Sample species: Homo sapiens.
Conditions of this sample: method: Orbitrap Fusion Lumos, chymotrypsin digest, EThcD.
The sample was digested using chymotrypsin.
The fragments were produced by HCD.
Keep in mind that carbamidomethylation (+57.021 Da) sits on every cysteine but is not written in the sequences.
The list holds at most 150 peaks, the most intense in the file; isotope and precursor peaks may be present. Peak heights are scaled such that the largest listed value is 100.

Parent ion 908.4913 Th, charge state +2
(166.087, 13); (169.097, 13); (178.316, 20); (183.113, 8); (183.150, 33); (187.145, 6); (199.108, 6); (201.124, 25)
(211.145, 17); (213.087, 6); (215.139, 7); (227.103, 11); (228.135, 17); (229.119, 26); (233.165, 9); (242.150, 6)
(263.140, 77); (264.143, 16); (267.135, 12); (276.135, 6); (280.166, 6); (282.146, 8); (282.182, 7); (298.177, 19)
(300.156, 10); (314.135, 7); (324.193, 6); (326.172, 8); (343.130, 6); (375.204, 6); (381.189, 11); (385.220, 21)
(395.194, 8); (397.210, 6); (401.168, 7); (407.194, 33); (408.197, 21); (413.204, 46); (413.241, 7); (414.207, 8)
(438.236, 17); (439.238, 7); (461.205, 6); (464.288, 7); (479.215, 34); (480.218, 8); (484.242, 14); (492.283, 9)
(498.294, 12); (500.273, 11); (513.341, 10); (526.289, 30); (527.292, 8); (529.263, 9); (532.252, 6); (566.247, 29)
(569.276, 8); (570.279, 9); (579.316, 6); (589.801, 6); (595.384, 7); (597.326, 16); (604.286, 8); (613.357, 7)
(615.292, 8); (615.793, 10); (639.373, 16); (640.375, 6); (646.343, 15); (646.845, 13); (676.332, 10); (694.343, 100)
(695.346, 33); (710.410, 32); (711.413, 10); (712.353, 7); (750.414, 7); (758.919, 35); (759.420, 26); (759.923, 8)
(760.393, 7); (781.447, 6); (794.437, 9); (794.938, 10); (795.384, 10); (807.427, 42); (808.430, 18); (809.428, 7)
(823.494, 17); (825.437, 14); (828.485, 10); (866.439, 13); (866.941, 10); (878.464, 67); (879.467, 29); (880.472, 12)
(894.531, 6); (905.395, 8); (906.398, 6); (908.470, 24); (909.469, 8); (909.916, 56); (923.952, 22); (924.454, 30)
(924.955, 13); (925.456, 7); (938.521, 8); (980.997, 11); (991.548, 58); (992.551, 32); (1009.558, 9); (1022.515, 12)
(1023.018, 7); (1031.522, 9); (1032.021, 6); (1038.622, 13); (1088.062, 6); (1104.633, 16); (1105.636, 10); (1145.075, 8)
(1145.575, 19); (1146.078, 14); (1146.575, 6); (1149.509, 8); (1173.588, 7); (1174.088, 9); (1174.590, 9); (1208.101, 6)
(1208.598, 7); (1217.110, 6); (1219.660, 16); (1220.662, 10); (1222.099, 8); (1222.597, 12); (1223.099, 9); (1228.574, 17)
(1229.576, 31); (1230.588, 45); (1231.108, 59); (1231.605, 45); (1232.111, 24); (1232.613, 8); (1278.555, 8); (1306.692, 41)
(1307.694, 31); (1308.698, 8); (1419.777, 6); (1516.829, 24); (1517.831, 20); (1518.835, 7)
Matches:
  EVAPISDIIAIKSPDTF, 0.99
Precursor error: +0.8 ppm; Bonds covered: 14 of 16; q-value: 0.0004; Protein's organism: Homo sapiens; Neutral mass: 1814.968 Da
Ions assigned: 166.087 [y1]; 267.135 [y2]; 479.215 [y4]; 566.247 [y5]; 694.343 [y6]; 807.427 [y7]; 878.464 [y8]; 991.548 [y9]; 1104.633 [y10]; 1219.660 [y11]; 1306.692 [y12]; 1419.777 [y13]; 1516.829 [y14]; 758.919 [y14^2]; 794.437 [y15^2]; 229.119 [b2]; 300.156 [b3]; 397.210 [b4]; 597.326 [b6]; 712.353 [b7]; 825.437 [b8]; 938.521 [b9]; 1009.558 [b10]; 461.205 [y4-H2O]; 676.332 [y6-H2O]; 282.146 [b3-H2O]; 492.283 [b5-H2O]; 579.316 [b6-H2O]; 201.124 [a2]; 280.166 [PIS-H2O internal]; 282.182 [API internal]; 298.177 [PIS internal]; 314.135 [PDT internal]; 401.168 [SPDT internal]; 413.204 [PISD internal]; 413.241 [DIIA internal]; 526.289 [PISDI internal]; 639.373 [PISDII internal]; 414.207 [PISD internal+i]; 480.218 [y4+i]; 527.292 [PISDI internal+i]; 640.375 [PISDII internal+i]; 695.346 [y6+i]; 759.420 [y14^2+i]; 759.923 [y14^2+2i]; 794.938 [y15^2+i]; 808.430 [y7+i]; 809.428 [y7+2i]; 879.467 [y8+i]; 880.472 [y8+2i]; 992.551 [y9+i]; 1105.636 [y10+i]; 1220.662 [y11+i]; 1307.694 [y12+i]; 1308.698 [y12+2i]; 1517.831 [y14+i]; 1518.835 [y14+2i]